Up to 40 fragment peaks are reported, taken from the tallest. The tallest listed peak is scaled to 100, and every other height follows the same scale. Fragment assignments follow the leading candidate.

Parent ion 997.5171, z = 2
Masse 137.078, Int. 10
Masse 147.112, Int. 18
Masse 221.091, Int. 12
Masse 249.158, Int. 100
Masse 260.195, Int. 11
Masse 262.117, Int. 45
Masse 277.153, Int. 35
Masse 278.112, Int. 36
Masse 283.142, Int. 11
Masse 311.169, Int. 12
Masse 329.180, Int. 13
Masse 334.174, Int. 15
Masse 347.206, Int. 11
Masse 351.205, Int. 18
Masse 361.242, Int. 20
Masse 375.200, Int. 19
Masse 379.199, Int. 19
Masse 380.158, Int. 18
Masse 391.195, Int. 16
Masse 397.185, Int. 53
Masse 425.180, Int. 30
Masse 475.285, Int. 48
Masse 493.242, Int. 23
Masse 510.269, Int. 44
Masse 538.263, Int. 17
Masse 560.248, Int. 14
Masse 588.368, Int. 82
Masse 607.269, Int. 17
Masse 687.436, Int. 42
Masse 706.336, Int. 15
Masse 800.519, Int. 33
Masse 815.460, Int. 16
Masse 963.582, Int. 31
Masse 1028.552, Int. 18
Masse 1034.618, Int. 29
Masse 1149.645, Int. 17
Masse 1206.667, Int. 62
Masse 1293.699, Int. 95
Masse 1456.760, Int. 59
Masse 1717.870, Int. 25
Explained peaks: {"147.112": "y1 +K", "260.195": "y2 +I", "361.242": "y3 +T", "475.285": "y4 +N", "588.368": "y5 +L", "687.436": "y6 +V", "800.519": "y7 +L", "963.582": "y8 +Y", "1034.618": "y9 +A", "1149.645": "y10 +D", "1206.667": "y11 +G", "1293.699": "y12 +S", "1456.760": "y13 +Y", "1717.870": "y16 +GGF", "277.153": "b2 +LY", "334.174": "b3 +G", "391.195": "b4 +G", "538.263": "b5 +F", "249.158": "a2", "510.269": "a5", "221.091": "internal-YG", "262.117": "internal-GGF", "278.112": "internal-YGG", "311.169": "internal-LNT-H2O", "329.180": "internal-LNT", "425.180": "internal-YGGF"}
Candidates, best first:
- LYGGFYSGDAYLVLNTIK 99%
Modified residues: none
Molecular formula: C95H140N20O27
Theoretical neutral mass: 1993.0197 Da
Error: -0.0 ppm
Bonds covered: 16 of 17
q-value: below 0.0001
Order not fixed by the main ion series: L1-Y2

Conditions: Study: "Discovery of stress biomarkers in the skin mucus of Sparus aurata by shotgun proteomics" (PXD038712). Biological source: Sparus aurata. Experimental condition: material: skin mucus; treatment: hypoxia. Peptides were generated by digestion with trypsin. Instrument of acquisition: Q Exactive.